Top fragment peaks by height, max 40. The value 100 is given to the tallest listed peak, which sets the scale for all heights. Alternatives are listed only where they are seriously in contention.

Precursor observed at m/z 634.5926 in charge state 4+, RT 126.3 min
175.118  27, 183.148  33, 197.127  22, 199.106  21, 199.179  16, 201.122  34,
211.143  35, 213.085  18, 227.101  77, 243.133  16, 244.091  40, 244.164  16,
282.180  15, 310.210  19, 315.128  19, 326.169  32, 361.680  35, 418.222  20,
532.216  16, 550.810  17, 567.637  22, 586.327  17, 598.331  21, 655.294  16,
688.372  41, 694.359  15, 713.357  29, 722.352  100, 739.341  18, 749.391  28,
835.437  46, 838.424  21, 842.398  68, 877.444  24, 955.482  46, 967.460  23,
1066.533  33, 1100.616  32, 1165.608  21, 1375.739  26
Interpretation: GHRIEEIPEVPLVVEDKVEGYK, high, 90%
Molecular formula: C114H183N29O36
Calculated mass: 2534.3381 Da
Precursor mass error: +1.3 ppm
Explained intensity: 39%
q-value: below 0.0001
From protein: Ribosomal protein L4 (RPL4, A0A671VF19)
Protein positions: 141-162
Taxon: Sparus aurata
Observed mass: 2534.341 Da
Order not shown by the fragments: G1-E6, P8-V10, P11-L12, D16-K22
Fragment ions:
310.210,int VPL
326.169,int PEV
361.680,b6++
418.222,b7++
567.637,y15+++
688.372,y12++
694.359,a6
722.352,b6
835.437,b7
838.424,y7
967.460,y8
1066.533,y9
1165.608,y10
1375.739,y12

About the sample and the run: Sample organism: Sparus aurata. Digested with trypsin. Mass spectrometer: Q Exactive.